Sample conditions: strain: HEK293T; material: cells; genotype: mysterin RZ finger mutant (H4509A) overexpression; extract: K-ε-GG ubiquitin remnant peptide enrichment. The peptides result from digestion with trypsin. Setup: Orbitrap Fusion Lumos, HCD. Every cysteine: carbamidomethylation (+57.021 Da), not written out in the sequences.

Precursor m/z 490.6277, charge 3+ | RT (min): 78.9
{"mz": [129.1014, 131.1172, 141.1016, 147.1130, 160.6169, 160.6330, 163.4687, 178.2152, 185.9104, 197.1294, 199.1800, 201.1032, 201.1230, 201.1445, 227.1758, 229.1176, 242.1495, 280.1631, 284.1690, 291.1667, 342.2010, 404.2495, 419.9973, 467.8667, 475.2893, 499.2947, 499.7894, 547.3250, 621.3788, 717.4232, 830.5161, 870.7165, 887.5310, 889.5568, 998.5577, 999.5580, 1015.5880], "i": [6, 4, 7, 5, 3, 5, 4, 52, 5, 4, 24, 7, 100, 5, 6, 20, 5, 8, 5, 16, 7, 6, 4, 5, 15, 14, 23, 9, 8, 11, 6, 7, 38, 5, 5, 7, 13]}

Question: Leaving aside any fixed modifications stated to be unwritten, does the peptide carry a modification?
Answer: Yes, namely a diglycine remnant of ubiquitin on K8.

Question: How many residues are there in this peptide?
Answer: 13 residues.

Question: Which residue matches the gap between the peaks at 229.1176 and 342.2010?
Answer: The step is 113.0834; leucine or isoleucine (L/I) has residue mass 113.0841 and matches it.

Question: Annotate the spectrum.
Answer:
  147.1130 y1
  291.1667 y3
  404.2495 y4
  475.2893 y5
  717.4232 y6
  830.5161 y7
  887.5310 y8
  1015.5880 y9
  621.3788 y11²⁺
  229.1176 b2
  342.2010 b3
  129.1014 y1-H2O
  998.5577 y9-NH3
  499.2947 y9-H2O²⁺
  499.7894 y9-NH3²⁺
  201.1230 a2
  199.1800 int(IL-CO)
  227.1758 int(IL)
  242.1495 int(LQ)

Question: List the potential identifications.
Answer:
* DILLQGLK(gg)AIGSK (very high)

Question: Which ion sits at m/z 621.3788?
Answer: Ion: y11²⁺. m/z: 621.3788. Corresponds to the last 11 residues (LLQGLKAIGSK), charge 2+.

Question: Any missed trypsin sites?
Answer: No site was missed.

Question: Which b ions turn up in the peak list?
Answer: b2 and b3.

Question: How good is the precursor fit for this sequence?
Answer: Error in ppm: 0.0 (calculated m/z 490.6277).